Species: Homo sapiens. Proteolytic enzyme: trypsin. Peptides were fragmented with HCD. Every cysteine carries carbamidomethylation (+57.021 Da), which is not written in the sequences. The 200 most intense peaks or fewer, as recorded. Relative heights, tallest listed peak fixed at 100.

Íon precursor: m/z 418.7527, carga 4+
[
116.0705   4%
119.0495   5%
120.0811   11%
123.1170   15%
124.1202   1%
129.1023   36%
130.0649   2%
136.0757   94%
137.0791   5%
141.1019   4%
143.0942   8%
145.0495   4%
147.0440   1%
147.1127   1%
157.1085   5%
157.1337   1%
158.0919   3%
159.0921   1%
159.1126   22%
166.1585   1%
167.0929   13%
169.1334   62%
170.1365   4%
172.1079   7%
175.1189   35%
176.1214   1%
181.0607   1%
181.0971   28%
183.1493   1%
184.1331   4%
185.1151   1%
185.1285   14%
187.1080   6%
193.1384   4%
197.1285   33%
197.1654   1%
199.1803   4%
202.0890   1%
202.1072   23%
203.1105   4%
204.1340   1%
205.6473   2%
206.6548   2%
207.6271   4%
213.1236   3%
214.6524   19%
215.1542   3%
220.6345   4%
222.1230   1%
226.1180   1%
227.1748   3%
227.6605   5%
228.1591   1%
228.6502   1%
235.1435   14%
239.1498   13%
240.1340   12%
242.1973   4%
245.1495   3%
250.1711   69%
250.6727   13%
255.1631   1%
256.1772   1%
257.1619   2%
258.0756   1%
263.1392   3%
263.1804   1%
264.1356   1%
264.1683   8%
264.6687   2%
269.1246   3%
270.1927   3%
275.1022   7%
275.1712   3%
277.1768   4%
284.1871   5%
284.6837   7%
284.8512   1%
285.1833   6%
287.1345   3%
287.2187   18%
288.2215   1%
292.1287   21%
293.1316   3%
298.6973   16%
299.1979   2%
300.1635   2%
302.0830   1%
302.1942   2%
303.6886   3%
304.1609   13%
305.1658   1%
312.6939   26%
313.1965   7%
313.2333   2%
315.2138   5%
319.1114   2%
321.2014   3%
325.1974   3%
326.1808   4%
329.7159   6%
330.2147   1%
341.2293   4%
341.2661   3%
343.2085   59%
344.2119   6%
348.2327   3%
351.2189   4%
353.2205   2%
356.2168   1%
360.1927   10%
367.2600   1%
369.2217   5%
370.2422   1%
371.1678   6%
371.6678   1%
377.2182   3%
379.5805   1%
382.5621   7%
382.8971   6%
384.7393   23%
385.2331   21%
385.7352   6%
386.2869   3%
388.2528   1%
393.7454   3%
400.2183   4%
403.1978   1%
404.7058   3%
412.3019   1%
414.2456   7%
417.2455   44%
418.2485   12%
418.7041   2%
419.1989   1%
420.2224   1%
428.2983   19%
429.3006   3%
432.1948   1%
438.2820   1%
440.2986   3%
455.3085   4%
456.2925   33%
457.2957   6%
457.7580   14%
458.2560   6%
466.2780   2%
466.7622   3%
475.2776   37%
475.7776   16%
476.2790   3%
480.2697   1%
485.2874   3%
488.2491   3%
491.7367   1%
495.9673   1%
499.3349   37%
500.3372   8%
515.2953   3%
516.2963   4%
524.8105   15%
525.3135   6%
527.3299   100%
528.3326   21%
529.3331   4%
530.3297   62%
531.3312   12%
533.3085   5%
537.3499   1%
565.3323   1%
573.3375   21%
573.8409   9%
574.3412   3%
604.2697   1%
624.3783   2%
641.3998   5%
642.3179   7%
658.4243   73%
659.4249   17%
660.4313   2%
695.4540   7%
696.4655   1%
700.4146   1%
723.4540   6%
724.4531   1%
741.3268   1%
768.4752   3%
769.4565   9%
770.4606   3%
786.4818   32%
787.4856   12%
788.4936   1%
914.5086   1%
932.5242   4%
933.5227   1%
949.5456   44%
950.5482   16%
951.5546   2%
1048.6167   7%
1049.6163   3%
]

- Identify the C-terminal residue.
  R = arginine.

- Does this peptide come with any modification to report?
  None to report.

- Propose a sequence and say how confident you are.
  SVRLAPVYQKLLER
Est. probability: 99%

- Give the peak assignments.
  - 527.3299: b5
- 136.0757: Imm-Y
- 658.4243: y5
- 169.1334: internal PV-CO
- 530.3297: y4
- 343.2085: b3
- 949.5456: y7
- 475.2776: y7^2
- 499.3349: a5
- 175.1189: y1
- 197.1285: internal PV
- 456.2925: b4
- 786.4818: y6
- 312.6939: b6^2
- 384.7393: y6-H2O^2
- 159.1126: a2
- 385.2331: y6-NH3^2
- 292.1287: internal YQ
- 573.3375: y9^2
- 528.3326: b5+i
- 428.2983: a4
- 659.4249: y5+i
- 475.7776: y7^2+i
- 950.5482: y7+i
- 524.8105: y8^2
- 185.1285: internal LA
- 235.1435: internal VY-CO
- 304.1609: y2
- 787.4856: y6+i
- 531.3312: y4+i
- 360.1927: internal PVY
- 769.4565: y6-NH3
- 573.8409: y9^2+i
- 264.1683: b5^2
- 500.3372: a5+i
- 414.2456: p-H2O^4
- 1048.6167: y8
- 172.1079: b3^2
- 313.1965: b6^2+i
- 695.4540: a7
- 382.5621: y9^3
- 723.4540: b7
- 385.7352: y6-NH3^2+i
- 457.2957: b4+i
- 525.3135: y8^2+i
- 187.1080: b2
- 382.8971: y9^3+i
- 344.2119: b3+i
- 329.7159: y5^2
- 137.0791: Imm-Y+i
- 157.1085: y1-H2O
- 641.3998: y5-NH3
- 533.3085: internal YQKL
- 315.2138: a3
- 932.5242: y7-NH3
- 170.1365: internal PV-CO+i
- 199.1803: internal LL-CO
- 242.1973: internal RL-CO
- 516.2963: y8-NH3^2
- 341.2293: internal RLA
- 400.2183: y3-NH3
- 529.3331: b5+2i
- 326.1808: b3-NH3
- 1049.6163: y8+i
- 440.2986: internal VRLA
- 488.2491: internal PVYQ
- 393.7454: y6^2
- 429.3006: a4+i
- 325.1974: b3-H2O
- 263.1392: internal VY
- 321.2014: y5-NH3^2
- 466.7622: y7-NH3^2
- 287.1345: y2-NH3
- 768.4752: y6-H2O
- 293.1316: internal YQ+i
- 303.6886: b6-H2O^2
- 158.0919: y1-NH3
- 770.4606: y6-NH3+i
- 476.2790: y7^2+2i
- 574.3412: y9^2+2i
- 227.1748: internal LL
- 270.1927: internal RL
- 264.6687: b5^2+i
- 257.1619: internal QK
- 624.3783: b6
- 660.4313: y5+2i
- 353.2205: b7-H2O^2
- 951.5546: y7+2i
- 495.9673: y12^3
- 356.2168: internal LLE
- 330.2147: y5^2+i
- 788.4936: y6+2i
- 264.1356: internal YQ-CO
- 255.1631: b5-H2O^2
- 438.2820: b4-H2O
- 256.1772: internal VR
- 420.2224: internal YQK
- 157.1337: internal LA-CO
- 228.6502: b4^2
- 724.4531: b7+i
- 933.5227: y7-NH3+i
- 176.1214: y1+i
- 305.1658: y2+i
- 370.2422: internal QKL

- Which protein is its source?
  Transforming growth factor-beta-induced protein ig-h3 (TGFBI, Q15582), residues 667 to 680.

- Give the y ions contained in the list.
  y1, y2, y4, y5, y6, y7, y8, y9 and y12.